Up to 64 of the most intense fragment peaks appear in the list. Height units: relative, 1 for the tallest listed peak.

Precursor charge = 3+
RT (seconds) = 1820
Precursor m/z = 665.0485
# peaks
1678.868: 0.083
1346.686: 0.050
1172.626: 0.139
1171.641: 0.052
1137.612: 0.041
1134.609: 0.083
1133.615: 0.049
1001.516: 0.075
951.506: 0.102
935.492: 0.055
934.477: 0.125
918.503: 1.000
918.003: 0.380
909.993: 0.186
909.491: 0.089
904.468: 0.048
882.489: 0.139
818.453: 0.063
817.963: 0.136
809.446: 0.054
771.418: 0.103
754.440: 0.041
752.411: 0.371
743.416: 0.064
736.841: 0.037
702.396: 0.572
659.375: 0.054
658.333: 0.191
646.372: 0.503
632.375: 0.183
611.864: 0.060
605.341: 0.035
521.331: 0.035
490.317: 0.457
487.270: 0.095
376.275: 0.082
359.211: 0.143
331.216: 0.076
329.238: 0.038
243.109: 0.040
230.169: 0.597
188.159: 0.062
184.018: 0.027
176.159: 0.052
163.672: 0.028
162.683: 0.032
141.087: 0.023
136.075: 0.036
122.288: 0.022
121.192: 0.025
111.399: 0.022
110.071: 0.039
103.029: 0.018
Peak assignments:
imm. Y: 136.075
cleaved tag: 230.169
a1: 331.216
b1: 359.211
y1: 376.275
b2: 487.270
y2: 490.317
y3: 605.341
y6++: 611.864
b7++: 646.372
b4: 658.333
precursor-NH3+++: 659.375
y4: 702.396
b9++: 752.411
b5: 771.418
y10++: 817.963
b6: 934.477
Candidate sequences:
1) [TMT6plex]-EQGNIYK[TMT6plex]PN[Deamidated]NK[TMT6plex], probability 0.99
Chemical formula: C80[13C]12H148N19[15N]3O26; Theoretical neutral mass: 1992.1249 Da; Precursor mass error: -0.6 ppm; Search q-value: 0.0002; Protein's organism: Felis catus; Residues the ladder does not order: G3-N4

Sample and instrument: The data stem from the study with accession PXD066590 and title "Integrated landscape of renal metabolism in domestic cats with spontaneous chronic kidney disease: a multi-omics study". Source species: Felis catus. Sample details: material: kidney cortex. Enzymatic digestion was performed using trypsin. The experiment used Orbitrap Fusion Lumos as its mass spectrometer.